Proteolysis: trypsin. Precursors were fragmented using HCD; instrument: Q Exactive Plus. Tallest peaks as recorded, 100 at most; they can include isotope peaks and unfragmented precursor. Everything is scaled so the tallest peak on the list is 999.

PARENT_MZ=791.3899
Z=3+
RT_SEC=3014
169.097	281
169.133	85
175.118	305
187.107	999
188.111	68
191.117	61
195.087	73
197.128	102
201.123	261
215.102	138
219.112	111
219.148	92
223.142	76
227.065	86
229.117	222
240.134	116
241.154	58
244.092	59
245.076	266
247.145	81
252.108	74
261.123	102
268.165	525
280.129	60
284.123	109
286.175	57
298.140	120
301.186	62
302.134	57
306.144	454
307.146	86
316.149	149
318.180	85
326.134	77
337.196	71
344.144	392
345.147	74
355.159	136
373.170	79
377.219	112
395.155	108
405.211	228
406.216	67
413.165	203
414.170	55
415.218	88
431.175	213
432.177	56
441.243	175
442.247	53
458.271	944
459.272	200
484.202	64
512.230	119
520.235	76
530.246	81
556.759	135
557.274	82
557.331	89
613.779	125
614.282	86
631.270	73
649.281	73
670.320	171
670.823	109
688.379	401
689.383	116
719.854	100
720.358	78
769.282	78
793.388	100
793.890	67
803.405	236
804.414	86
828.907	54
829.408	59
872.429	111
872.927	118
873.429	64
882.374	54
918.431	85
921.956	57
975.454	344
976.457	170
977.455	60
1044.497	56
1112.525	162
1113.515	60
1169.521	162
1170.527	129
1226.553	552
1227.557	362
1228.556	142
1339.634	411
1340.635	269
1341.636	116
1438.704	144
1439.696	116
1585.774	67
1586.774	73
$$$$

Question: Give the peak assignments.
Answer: 175.118 y(1); 458.271 y(4); 557.331 y(5); 688.379 y(6); 803.405 y(7); 918.431 y(8); 975.454 y(9); 1112.525 y(10); 556.759 y(10)++; 1169.521 y(11); 1226.553 y(12); 613.779 y(12)++; 1339.634 y(13); 670.320 y(13)++; 1438.704 y(14); 719.854 y(14)++; 1585.774 y(15); 793.388 y(15)++; 828.907 y(16)++; 872.429 y(17)++; 921.956 y(18)++; 187.107 b(2); 286.175 b(3); 415.218 b(4); 530.246 b(5); 441.243 y(4)-NH3; 169.097 b(2)-H2O; 268.165 b(3)-H2O; 512.230 b(5)-H2O; 169.133 int VP-CO; 191.117 int AF-CO; 195.087 int GH; 197.128 int VP; 201.123 int VE-CO; 215.102 int DV; 219.112 int AF; 219.148 int FV-CO; 227.065 int ED-H2O; 229.117 int VE; 245.076 int ED; 247.145 int FV; 252.108 int GGH; 284.123 int DVS-H2O; 298.140 int SVE-H2O; 302.134 int DVS; 306.144 int SAF; 316.149 int SVE; 318.180 int AFV; 326.134 int VED-H2O; 344.144 int VED; 373.170 int DVSA; 405.211 int VSAF; 431.175 int SVED; 188.111 b(2) iso1; 307.146 int SAF iso1; 345.147 int VED iso1; 406.216 int VSAF iso1; 432.177 int SVED iso1; 442.247 y(4)-NH3 iso1; 459.272 y(4) iso1; 614.282 y(12)++ iso1; 670.823 y(13)++ iso1; 689.383 y(6) iso1; 720.358 y(14)++ iso1; 793.890 y(15)++ iso1; 804.414 y(7) iso1; 829.408 y(16)++ iso1; 872.927 y(17)++ iso1; 873.429 y(17)++ iso2; 976.457 y(9) iso1; 977.455 y(9) iso2; 1170.527 y(11) iso1; 1227.557 y(12) iso1; 1228.556 y(12) iso2; 1340.635 y(13) iso1; 1341.636 y(13) iso2; 1439.696 y(14) iso1; 1586.774 y(15) iso1

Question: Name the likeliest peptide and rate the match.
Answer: VSVEDVSAFVLGGHGDDMVPSVR
Assignment confidence: very strong